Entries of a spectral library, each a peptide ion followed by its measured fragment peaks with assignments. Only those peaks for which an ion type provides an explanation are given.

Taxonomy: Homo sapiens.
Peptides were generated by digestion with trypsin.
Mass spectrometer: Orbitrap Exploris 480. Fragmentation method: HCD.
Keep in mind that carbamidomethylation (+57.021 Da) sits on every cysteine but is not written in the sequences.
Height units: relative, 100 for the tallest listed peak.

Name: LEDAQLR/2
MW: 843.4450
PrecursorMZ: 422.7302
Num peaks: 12
101.071 11 Imm-Q
102.055 23 Imm-E
158.093 7 y1-NH3
175.119 39 y1
215.140 63 a2
243.134 21 b2
271.177 6 y2-NH3
288.204 16 y2
487.300 25 y4
602.324 100 y5
713.361 11 y6-H2O
731.370 62 y6
Assignment confidence: 98%

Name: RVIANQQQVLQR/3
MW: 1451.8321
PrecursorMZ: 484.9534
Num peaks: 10
158.093 91 y1-NH3
175.119 100 y1
303.178 25 y2
369.263 65 b3
416.266 37 y3
515.332 57 y4
554.349 40 b5
643.394 68 y5
682.404 35 b6
771.445 21 y6
Assignment confidence: 99%

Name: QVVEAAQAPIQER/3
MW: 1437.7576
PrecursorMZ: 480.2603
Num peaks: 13
175.119 38 y1
200.139 9 a2
228.134 8 b2
310.177 57 b3-NH3
321.683 40 y5²⁺
432.217 16 y3
509.276 12 b5-H2O
510.262 7 b5-NH3
527.282 20 b5
545.306 15 y4
598.323 17 b6
642.358 100 y5
713.395 26 y6
Assignment confidence: 99%

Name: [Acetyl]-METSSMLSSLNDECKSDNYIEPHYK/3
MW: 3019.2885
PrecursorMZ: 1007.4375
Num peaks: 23
303.101 45 b2
310.177 12 y2
386.138 26 b3-H2O
404.149 49 b3
473.171 41 b4-H2O
527.258 24 y4-NH3
544.289 94 y4
560.202 46 b5-H2O
673.337 23 y5
691.243 28 b6-H2O
786.418 15 y6
956.416 22 y15²⁺
1012.959 16 y16²⁺
1056.479 41 y17²⁺
1063.522 18 y8
1091.486 16 b10-H2O
1099.993 100 y18²⁺
1156.533 82 y19²⁺
1222.049 35 y20²⁺
1265.571 70 y10
1309.087 36 y22²⁺
1359.610 30 y23²⁺
1553.708 13 y12
Assignment confidence: 99%